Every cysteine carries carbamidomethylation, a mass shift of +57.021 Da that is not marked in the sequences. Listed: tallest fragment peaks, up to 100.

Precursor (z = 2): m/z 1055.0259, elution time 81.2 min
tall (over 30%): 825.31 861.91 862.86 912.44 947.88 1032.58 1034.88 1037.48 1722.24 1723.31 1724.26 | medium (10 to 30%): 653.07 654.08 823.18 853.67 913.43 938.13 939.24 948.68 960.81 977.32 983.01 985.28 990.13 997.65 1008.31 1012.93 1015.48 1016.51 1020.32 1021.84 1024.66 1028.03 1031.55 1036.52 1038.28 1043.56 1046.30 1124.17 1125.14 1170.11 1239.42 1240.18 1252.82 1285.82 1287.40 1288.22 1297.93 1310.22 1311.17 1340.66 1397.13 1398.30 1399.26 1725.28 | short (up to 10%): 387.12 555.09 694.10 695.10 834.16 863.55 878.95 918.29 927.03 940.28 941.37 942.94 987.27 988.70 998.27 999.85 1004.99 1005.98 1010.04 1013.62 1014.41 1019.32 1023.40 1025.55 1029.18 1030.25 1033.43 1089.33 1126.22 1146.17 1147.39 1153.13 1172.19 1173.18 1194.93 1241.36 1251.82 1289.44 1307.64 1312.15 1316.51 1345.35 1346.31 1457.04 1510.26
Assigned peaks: 861.91 y15++, 947.88 y17++, 912.44 y16++, 938.13 y8, 1310.22 y11, 823.18 y7, 653.07 y5, 1239.42 y10, 1311.17 y11 isotope, 1124.17 y9, 985.28 b10, 1125.14 y9 isotope, 694.10 b7-H2O, 387.12 b4, 1510.26 y13
Best candidate: TIATPDLSADWDGIYETLK [almost certain]
Modified residues: none
Monoisotopic mass: 2108.0314 Da
Intensity explained: 25%
Neutral mass: 2108.037 Da
Peptide ends: one end was not made by the enzyme

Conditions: Protease for the digest: trypsin. The method of fragmentation was CID. Low-resolution MS/MS; allow 0.5 m/z on fragment masses.